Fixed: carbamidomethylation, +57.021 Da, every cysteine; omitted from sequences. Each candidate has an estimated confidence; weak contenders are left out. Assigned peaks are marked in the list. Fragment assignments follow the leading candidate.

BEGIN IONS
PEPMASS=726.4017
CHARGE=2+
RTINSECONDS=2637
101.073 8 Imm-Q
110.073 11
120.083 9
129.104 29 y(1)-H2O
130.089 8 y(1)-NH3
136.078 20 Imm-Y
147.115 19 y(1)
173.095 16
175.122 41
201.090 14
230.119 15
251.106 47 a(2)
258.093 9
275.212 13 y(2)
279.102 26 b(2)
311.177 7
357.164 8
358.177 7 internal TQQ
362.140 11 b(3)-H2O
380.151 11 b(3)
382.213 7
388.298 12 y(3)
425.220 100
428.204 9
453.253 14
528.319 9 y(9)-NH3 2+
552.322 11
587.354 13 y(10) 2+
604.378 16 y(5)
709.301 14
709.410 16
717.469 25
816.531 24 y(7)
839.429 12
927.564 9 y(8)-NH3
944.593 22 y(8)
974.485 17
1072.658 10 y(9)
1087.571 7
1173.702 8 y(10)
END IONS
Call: DYTQQVITDIKK
Est. probability: 99%
Mods: none
Chemical formula: C64H106N16O22
Precursor error: +15.2 ppm
Intensity explained: 47%
Cleavages seen: 8 of 11
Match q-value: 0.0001
Protein match: DNA topoisomerase 3 (topB, A0A2X0QJF9)
Residues: 577-588
Organism: Brochothrix thermosphacta
Order not shown by the fragments: D1-Y2, V6-I7, T8-D9

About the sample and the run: Conditions of this sample: material: bacterial cells; medium: meat simulation medium; time: exponential growth phase. Digestion was done with trypsin. Mass spectrometer: Q Exactive HF-X. Fragmentation method: HCD.